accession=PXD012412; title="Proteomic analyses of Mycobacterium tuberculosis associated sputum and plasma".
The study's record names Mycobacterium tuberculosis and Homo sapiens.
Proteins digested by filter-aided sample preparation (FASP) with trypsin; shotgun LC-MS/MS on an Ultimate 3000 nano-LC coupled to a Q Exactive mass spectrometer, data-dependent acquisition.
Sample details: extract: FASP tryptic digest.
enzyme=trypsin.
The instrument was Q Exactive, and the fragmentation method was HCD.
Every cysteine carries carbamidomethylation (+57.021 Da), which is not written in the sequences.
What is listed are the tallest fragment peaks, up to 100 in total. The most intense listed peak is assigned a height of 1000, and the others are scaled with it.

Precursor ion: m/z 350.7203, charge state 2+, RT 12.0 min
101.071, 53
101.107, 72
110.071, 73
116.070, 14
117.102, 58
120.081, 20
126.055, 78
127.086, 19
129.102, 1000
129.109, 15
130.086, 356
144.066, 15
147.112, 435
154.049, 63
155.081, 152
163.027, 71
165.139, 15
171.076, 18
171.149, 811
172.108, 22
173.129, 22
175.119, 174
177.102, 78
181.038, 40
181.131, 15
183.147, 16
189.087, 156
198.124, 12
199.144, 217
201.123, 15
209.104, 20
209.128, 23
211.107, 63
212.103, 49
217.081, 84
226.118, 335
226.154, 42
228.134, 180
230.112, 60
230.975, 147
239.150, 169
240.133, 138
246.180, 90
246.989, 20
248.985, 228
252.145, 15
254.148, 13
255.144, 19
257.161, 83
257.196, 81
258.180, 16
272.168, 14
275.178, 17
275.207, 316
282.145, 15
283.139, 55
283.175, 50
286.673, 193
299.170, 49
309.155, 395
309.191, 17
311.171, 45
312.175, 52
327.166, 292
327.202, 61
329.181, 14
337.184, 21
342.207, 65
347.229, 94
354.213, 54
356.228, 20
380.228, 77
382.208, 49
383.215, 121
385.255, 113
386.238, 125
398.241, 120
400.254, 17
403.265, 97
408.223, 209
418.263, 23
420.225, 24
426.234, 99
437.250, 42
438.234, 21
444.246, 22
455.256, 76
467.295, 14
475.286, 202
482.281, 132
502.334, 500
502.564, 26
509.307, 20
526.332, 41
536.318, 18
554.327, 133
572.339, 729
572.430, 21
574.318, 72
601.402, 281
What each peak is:
mz,ion
101.107,a1
129.102,y1-H2O
130.086,y1-NH3
147.112,y1
201.123,y4-NH3^2+
209.128,b2-NH3
212.103,internal GAT-H2O
226.118,internal PGA
226.154,b2
228.134,b5^2+
230.112,internal GAT
246.180,y2
283.175,b3
286.673,y6^2+
327.166,internal PGAT
329.181,internal GATV
337.184,b4-NH3
342.207,p-NH3^2+
347.229,y3
354.213,b4
400.254,y4-H2O
418.263,y4
426.234,internal PGATV
437.250,b5-H2O
438.234,b5-NH3
455.256,b5
475.286,y5
526.332,a6
536.318,b6-H2O
554.327,b6
572.339,y6
Candidate sequences:
1. KPGATVK: 0.99
Calculated mass: 699.4279 Da
Error: -2.7 ppm
Explained intensity: 43%
From protein: Immunoglobulin heavy variable 1-69-2 (IGHV1-69-2, A0A0G2JMI3)
Position in protein: 32-38
Organism: Homo sapiens
Residues the ladder does not order: none